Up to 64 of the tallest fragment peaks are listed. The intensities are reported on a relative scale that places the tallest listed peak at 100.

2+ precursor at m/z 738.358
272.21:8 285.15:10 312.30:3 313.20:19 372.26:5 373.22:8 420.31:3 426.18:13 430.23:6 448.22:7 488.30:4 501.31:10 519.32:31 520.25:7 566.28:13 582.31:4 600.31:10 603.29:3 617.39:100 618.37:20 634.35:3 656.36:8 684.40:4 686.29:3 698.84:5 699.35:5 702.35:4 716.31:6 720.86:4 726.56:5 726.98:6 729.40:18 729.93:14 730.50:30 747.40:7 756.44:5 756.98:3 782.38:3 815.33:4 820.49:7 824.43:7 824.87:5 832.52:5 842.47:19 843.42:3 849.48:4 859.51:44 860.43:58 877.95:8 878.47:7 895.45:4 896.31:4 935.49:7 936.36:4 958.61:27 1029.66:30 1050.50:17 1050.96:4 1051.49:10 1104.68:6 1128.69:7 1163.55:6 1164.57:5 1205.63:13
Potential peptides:
1. (fo)-GNLIDDWDFPKK [good]
PTMs: formylation on the N-terminus | Calculated monoisotopic mass: 1474.7092 Da | Share of listed intensity explained: 44% | Bonds covered: 7 of 11 | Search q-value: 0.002 | Protein match: Calreticulin (AB1Y20_008697, A0AB34IS83) | Species: Prymnesium parvum | Order taken from the database: G1-L3, P10-K12
Matched peaks:
272.21 8 n/a
285.15 10 a3
312.30 3 n/a
313.20 19 b3
372.26 5 y3
373.22 8 n/a
420.31 3 n/a
426.18 13 b4
430.23 6 n/a
448.22 7 n/a
488.30 4 n/a
501.31 10 y4-H2O
519.32 31 y4
520.25 7 y4 M+1
566.28 13 n/a
582.31 4 y9++
600.31 10 n/a
603.29 3 n/a
617.39 100 y5-NH3
618.37 20 y5-NH3 M+1
634.35 3 y5
656.36 8 b6
684.40 4 n/a
686.29 3 n/a
698.84 5 n/a
699.35 5 n/a
702.35 4 n/a
716.31 6 n/a
720.86 4 n/a
726.56 5 n/a
726.98 6 n/a
729.40 18 prec-H2O++
729.93 14 n/a
730.50 30 n/a
747.40 7 n/a
756.44 5 n/a
756.98 3 n/a
782.38 3 n/a
815.33 4 n/a
820.49 7 y6
824.43 7 b7-H2O
824.87 5 n/a
832.52 5 n/a
842.47 19 b7
843.42 3 b7 M+1
849.48 4 n/a
859.51 44 n/a
860.43 58 n/a
877.95 8 n/a
878.47 7 n/a
895.45 4 n/a
896.31 4 n/a
935.49 7 y7
936.36 4 y7 M+1
958.61 27 n/a
1029.66 30 n/a
1050.50 17 y8
1050.96 4 n/a
1051.49 10 n/a
1104.68 6 n/a
1128.69 7 n/a
1163.55 6 y9
1164.57 5 y9 M+1
1205.63 13 n/a

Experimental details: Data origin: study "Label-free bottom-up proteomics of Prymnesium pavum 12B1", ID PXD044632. Biological source: Prymnesium parvum. The sample: strain: 12B1; material: lyophilized cell pellet; extract: tryptic peptides (urea/SDS lysate). The proteins underwent trypsin digestion. These are CID spectra acquired on Orbitrap Fusion. Fragment m/z values are accurate only to about 0.5.